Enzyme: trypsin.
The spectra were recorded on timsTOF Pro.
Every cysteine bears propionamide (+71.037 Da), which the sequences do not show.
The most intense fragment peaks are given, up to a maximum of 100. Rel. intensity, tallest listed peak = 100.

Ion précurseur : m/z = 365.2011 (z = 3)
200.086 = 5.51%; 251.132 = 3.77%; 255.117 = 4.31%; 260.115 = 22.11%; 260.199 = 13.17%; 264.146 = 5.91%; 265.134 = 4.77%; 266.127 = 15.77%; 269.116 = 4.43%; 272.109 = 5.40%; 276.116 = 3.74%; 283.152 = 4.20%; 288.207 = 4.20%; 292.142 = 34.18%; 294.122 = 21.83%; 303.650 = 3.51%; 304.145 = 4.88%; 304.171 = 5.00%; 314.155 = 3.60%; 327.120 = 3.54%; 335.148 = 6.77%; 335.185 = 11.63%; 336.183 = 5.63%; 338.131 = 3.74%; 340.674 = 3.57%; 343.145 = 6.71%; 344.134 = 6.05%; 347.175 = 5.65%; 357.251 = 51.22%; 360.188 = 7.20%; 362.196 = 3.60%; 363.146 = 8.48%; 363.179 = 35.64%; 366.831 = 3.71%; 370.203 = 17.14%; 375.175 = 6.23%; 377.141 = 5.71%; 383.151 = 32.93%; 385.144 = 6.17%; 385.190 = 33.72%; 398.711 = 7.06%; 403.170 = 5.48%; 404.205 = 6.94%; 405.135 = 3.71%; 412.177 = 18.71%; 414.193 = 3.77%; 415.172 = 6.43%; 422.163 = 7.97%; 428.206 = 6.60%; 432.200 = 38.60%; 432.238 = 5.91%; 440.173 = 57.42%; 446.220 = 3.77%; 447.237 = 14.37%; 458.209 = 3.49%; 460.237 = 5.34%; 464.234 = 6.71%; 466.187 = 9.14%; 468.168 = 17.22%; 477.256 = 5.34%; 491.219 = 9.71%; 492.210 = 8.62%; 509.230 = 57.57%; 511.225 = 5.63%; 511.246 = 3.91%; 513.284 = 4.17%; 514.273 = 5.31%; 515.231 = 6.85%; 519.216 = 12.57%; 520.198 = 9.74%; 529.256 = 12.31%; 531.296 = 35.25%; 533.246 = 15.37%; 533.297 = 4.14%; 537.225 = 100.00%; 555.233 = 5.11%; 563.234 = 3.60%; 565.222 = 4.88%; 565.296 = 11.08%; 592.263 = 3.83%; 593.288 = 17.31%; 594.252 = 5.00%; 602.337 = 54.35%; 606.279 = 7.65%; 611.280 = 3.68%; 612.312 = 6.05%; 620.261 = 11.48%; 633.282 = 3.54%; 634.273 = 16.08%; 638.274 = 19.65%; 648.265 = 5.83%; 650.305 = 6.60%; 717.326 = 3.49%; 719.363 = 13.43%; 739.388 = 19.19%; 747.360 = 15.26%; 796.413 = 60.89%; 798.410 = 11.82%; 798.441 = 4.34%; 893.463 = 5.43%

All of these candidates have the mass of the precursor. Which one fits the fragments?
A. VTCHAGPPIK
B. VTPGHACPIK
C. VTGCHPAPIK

Answer: B (VTPGHACPIK). b and y ions with a match: 6 for A, 10 for B and 4 for C.

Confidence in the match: 99%
Explained peaks: y2 (260.199), internal-GHA (266.127), internal-PGH (292.142), internal-ACP (343.145), y3 (357.251), internal-PGHA (363.179), y6^2 (370.203), internal-HAC (383.151), internal-CPI (385.190), y7^2 (398.711), internal-GHAC (440.173), y8^2 (447.237), y4-H2O (513.284), y4-NH3 (514.273), y4 (531.296), internal-PGHAC (537.225), y5 (602.337), internal-PGHACP (634.273), y6 (739.388), y7 (796.413), y8 (893.463)